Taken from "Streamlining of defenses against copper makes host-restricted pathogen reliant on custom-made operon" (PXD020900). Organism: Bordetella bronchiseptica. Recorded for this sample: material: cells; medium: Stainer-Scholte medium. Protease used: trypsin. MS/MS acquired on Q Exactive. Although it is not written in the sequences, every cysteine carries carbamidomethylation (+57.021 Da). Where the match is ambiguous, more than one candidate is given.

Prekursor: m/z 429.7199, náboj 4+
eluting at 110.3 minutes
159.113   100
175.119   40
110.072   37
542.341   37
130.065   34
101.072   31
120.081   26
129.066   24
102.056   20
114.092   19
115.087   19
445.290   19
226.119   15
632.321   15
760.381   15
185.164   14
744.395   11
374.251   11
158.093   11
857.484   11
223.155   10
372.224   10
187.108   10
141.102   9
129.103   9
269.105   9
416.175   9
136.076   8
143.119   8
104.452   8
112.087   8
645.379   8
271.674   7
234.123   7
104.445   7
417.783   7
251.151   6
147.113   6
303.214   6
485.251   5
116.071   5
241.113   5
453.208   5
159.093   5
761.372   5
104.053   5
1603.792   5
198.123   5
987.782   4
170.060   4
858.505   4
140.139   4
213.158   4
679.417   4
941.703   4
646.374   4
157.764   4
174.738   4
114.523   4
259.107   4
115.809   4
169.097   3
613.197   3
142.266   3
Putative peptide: SVGAEFMHISDPAAKR
How sure: 0.99
Calculated mass: 1714.8461 Da; Precursor mass error: +2.6 ppm; Organism: Bordetella bronchiseptica; Precursor neutral mass: 1714.850 Da
Interpreted peaks:
101.072: GA-CO internal
102.056: E immonium
104.053: M immonium
110.072: H immonium
112.087: R-NH3 immonium
120.081: F immonium
129.066: GA internal
158.093: y1-NH3
159.113: a2
169.097: b2-H2O
175.119: y1
187.108: b2
223.155: HI-CO internal
226.119: b3-H2O
241.113: MH-CO internal
251.151: HI internal
269.105: MH internal
271.674: y5^2+
303.214: y2
374.251: y3
416.175: FMH internal
445.290: y4
453.208: HISD internal
542.341: y5
744.395: y7
857.484: y8